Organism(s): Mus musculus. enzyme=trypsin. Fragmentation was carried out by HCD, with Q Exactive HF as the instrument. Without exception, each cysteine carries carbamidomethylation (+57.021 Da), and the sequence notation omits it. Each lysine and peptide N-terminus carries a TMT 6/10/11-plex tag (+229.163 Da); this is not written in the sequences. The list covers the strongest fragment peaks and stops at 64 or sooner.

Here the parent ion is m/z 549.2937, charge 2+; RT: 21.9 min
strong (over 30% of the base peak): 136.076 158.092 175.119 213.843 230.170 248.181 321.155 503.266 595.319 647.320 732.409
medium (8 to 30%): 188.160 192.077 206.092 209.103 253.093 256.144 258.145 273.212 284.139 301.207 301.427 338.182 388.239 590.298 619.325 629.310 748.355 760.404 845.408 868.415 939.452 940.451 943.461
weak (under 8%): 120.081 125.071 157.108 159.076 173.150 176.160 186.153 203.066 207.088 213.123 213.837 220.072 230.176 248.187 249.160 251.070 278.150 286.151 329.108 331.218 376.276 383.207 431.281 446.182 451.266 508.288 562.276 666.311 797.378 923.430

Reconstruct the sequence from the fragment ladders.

Precursor m/z 549.2937, charge 2+, neutral mass 1096.573 Da.

y ladder as read from the C-terminus, with water plus a proton (19.018) as the base:
y1 175.119: +156.101 = R
y2 338.182: +163.063 = Y
y3 451.266: +113.084 = L/I
y4 508.288: +57.022 = G
y5 595.319: +87.031 = S
y7 797.378: +202.059 = a gap consistent with A + M, or D + S
Gap from the last y ion to MH+: 300.20 = A with the terminal +229.16

From the N-terminus, the b series, with one proton (1.007) as its origin:
b1 301.207: +300.200 = A with the terminal +229.16
b2 388.239: +87.032 = S
b3 503.266: +115.027 = D
b4 590.298: +87.032 = S
b5 647.320: +57.022 = G
b6 760.404: +113.084 = L/I
Remaining mass between the last b ion and MH+ - H2O: 319.17 = a gap consistent with R + Y

The peptide that matches is ASDSGLYR, with a calculated mass of 1096.572 Da. Telling L from I takes more than these masses.

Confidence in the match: firm, 99%
Annotated peaks:
y1: 175.119
y2: 338.182
y3: 451.266
y4: 508.288
y5: 595.319
y7: 797.378
b1: 301.207
b2: 388.239
b3: 503.266
b4: 590.298
b5: 647.320
b6: 760.404
y1-18: 157.108
y1-17: 158.092
y2-17: 321.155
b5-18: 629.310
a1: 273.212
a5: 619.325
a6: 732.409
int(SD): 203.066
int(SGL): 258.145
immonium Y: 136.076
tag ion: 230.170